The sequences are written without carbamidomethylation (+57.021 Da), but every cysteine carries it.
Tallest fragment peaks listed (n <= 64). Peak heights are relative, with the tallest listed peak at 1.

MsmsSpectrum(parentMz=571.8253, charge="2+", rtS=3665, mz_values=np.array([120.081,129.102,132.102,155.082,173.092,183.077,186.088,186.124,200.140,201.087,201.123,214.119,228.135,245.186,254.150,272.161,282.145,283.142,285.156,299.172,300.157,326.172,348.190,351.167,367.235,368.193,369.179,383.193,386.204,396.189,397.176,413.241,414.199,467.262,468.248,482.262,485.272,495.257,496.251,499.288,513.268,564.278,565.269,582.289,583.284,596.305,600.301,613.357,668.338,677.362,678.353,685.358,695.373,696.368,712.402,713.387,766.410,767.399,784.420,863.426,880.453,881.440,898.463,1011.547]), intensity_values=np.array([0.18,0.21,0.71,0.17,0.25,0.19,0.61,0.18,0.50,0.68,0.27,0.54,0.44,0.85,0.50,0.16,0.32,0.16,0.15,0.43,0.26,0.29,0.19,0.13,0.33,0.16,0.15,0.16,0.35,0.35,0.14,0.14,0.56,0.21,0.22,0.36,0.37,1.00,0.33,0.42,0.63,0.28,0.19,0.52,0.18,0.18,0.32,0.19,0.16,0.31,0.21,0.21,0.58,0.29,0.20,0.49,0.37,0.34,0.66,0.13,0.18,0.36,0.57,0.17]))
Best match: EAVNVSLANLL
Confidence in the match: 99%
Alternatives: none close
PTMs: none
Elemental formula: C50H87N13O17
Calculated mass: 1141.6343 Da
Error: +1.5 ppm
Matched intensity: 70%
Backbone bonds with an ion: 9 of 10
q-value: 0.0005
Observed mass: 1141.636 Da
Peak labels:
132.102	y1
245.186	y2
201.087	b2
300.157	b3
414.199	b4
513.268	b5
600.301	b6
713.387	b7
784.420	b8
898.463	b9
1011.547	b10
413.241	y4-NH3
613.357	y6-NH3
183.077	b2-H2O
282.145	b3-H2O
396.189	b4-H2O
397.176	b4-NH3
495.257	b5-H2O
582.289	b6-H2O
695.373	b7-H2O
766.410	b8-H2O
767.399	b8-NH3
880.453	b9-H2O
881.440	b9-NH3
173.092	a2
272.161	a3
386.204	a4
485.272	a5
186.088	int. AN
186.124	int. VN-CO
200.140	int. NL-CO
201.123	int. SL
214.119	int. VN
228.135	int. NL
285.156	int. AVN
299.172	int. LAN

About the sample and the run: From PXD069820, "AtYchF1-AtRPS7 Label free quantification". Taxon: Arabidopsis thaliana. Total protein from 11-day-old whole seedlings, chloroform-methanol precipitation, urea lysis, DTT/iodoacetamide, overnight tryptic digestion, C18 desalting; label-free LC-MS/MS on an Orbitrap Fusion Lumos. Sample details: material: whole seedlings; time: 11 days old. Cleavage enzyme: trypsin. The measurements used Orbitrap Fusion Lumos as the mass spectrometer and HCD for fragmentation.